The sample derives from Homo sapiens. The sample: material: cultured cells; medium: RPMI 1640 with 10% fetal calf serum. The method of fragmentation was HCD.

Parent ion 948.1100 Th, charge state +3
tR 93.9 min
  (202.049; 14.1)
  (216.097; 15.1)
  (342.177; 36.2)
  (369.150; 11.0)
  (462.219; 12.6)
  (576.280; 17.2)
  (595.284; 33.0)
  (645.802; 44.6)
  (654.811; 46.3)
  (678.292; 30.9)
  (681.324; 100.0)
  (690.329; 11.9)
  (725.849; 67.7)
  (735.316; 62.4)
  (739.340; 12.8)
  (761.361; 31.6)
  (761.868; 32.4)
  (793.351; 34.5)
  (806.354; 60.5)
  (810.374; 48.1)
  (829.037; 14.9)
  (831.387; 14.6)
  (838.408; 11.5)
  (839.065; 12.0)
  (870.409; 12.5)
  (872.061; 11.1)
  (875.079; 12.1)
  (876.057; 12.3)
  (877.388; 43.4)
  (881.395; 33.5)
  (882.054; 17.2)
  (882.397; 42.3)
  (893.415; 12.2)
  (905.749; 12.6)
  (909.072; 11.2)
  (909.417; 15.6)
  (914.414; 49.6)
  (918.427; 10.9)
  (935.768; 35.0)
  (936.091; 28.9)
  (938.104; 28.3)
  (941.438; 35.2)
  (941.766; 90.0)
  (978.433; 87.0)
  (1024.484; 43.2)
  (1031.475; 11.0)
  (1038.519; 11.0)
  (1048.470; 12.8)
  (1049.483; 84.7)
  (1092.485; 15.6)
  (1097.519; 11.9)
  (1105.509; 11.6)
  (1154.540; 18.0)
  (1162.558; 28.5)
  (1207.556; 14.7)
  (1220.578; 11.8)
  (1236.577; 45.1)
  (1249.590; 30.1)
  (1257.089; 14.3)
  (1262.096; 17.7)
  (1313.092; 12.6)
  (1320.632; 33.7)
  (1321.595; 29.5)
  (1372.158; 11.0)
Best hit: VAGNPGGDAAPAATGTAAAASLATAAGSEDAEK with an M+1 precursor
Probability: 0.90
Competing matches: -
Mods: none
Calculated mass: 2840.3424 Da
Matched intensity: 30%
Bonds covered: 13 of 32
Source protein: Y-box-binding protein 3 (YBX3, P16989)
Location: 52-84
Order not fixed by the main ion series: V1-N4, P5-A9, P11-G15, T16-A19, L22-A23, S28-E29, D30-K33
Peak identities:
216.097,internal AGS
342.177,b4
462.219,y4
678.292,y6
735.316,y7
739.340,b9
793.351,b10-NH3
806.354,y8
810.374,b10
877.388,y9
978.433,y10
1031.475,b13-H2O
1162.558,y12
1207.556,b15
1249.590,y13
1320.632,y14